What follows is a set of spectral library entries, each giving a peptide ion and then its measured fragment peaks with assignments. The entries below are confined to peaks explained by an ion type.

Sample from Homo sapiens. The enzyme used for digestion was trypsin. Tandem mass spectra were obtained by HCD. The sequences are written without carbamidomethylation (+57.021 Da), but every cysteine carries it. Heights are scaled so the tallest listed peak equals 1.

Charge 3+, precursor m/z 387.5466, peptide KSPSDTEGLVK
129.104 (0.514)[y1-H2O] 130.088 (0.257)[y1-NH3]
143.119 (0.083)[int(GL-CO)] 147.114 (0.457)[y1]
157.099 (0.075)[b3(2+)] 171.115 (0.139)[int(GL)]
185.094 (0.087)[int(SP)] 187.073 (0.040)[int(EG)]
198.126 (0.057)[b2-H2O] 199.109 (0.047)[b2-NH3]
203.105 (0.040)[int(TE-CO)] 216.137 (0.078)[b2]
228.173 (0.062)[y2-H2O] 231.100 (0.050)[int(TE)]
246.184 (0.395)[y2] 270.184 (0.037)[int(GLV)]
282.111 (0.054)[int(PSD-H2O)] 299.648 (0.038)[b6-H2O(2+)]
300.122 (0.233)[int(PSD)] 300.157 (0.118)[int(EGL)]
359.271 (0.070)[y3] 382.214 (0.179)[b4-H2O]
400.225 (0.088)[b4] 401.172 (0.062)[int(PSDT)]
416.291 (1.000)[y4] 464.249 (0.049)[y9-H2O(2+)]
464.751 (0.057)[y9-H2O(2+) isotope] 497.241 (0.075)[b5-H2O]
515.252 (0.416)[b5] 527.325 (0.200)[y5-H2O]
545.336 (0.397)[y5] 598.290 (0.202)[b6-H2O]
616.300 (0.134)[b6] 628.372 (0.037)[y6-H2O]
646.384 (0.152)[y6] 743.401 (0.047)[y7-H2O]
784.359 (0.045)[b8-H2O] 830.431 (0.067)[y8-H2O]
Probability: 99%